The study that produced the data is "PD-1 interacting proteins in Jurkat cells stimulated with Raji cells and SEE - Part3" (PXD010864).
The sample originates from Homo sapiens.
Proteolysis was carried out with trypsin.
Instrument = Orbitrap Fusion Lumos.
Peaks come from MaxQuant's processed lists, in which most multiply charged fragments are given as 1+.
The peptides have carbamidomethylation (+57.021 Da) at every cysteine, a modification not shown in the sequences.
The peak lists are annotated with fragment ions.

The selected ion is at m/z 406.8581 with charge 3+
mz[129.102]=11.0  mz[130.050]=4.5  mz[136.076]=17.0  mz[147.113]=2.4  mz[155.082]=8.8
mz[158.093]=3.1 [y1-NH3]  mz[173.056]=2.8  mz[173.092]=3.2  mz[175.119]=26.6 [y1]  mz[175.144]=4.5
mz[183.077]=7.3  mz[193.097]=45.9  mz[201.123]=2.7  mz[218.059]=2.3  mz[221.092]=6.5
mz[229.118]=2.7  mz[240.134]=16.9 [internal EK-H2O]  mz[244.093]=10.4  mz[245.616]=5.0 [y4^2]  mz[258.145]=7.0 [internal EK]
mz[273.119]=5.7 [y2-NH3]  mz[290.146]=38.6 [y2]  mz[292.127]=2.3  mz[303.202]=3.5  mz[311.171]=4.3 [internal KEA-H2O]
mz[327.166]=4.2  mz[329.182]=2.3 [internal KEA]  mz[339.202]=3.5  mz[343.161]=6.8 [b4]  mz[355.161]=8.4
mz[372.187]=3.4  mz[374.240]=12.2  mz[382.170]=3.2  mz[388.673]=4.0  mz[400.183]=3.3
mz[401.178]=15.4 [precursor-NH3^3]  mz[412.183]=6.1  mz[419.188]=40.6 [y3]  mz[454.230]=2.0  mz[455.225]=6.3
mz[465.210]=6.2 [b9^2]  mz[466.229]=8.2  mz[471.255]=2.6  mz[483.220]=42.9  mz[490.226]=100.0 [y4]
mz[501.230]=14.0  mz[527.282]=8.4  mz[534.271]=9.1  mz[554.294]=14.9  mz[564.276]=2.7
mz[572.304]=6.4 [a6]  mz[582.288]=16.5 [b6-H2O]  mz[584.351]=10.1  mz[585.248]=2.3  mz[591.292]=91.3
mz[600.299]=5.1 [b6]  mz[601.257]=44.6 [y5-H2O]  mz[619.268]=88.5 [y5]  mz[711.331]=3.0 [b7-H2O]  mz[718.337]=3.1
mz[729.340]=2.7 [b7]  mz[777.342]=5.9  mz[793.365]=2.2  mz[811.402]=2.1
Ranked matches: {"ASSPEKEAEDR": "40%", "ASSPEKAEEDR": "35%"}
Precursor neutral mass: 1217.552 Da